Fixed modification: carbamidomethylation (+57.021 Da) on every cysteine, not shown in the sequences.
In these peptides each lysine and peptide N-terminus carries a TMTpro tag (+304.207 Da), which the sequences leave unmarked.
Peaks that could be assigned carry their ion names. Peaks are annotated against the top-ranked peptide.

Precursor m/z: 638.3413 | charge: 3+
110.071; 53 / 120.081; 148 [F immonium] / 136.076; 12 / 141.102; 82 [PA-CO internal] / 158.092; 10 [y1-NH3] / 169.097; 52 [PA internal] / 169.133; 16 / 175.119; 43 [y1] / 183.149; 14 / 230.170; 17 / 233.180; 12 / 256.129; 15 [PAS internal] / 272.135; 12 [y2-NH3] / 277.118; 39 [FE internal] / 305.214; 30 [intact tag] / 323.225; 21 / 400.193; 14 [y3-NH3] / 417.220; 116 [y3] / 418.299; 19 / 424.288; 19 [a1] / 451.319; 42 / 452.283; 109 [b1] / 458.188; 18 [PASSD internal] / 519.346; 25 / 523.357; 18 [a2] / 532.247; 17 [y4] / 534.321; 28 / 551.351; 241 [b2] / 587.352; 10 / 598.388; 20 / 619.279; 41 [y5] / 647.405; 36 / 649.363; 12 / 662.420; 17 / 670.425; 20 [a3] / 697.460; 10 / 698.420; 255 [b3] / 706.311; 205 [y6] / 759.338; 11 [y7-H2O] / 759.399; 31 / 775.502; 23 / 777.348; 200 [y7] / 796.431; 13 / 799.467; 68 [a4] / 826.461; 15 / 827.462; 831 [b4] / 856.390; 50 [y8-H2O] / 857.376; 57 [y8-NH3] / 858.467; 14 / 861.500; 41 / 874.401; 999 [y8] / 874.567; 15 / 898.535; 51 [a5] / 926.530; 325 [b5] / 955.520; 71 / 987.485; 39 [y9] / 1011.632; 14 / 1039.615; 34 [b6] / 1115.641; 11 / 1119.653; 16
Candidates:
- FVFEVIPASSDQNR, secure, 99%
Molecular formula: C80[13C]7H134N20[15N]2O26
Calculated mass: 1912.0015 Da
Error: +0.3 ppm
Matched intensity: 87%
Source protein: Rho GTPase activating protein 25 (Arhgap25, A0A8I6A5M6)
Taxon: Rattus norvegicus

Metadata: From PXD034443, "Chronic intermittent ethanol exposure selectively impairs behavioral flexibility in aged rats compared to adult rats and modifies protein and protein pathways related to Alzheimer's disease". The sample was obtained from Rattus norvegicus. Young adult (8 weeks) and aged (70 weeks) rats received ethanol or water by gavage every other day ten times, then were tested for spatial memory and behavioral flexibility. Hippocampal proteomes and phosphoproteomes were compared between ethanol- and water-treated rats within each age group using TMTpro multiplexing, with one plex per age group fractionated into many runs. Sample conditions: material: hippocampus; time: aged (70 weeks old at start); tmt mix: ethanol gavage and water gavage rats; fraction: 10. Protein cleavage by trypsin. For these measurements the instrument was Q Exactive HF.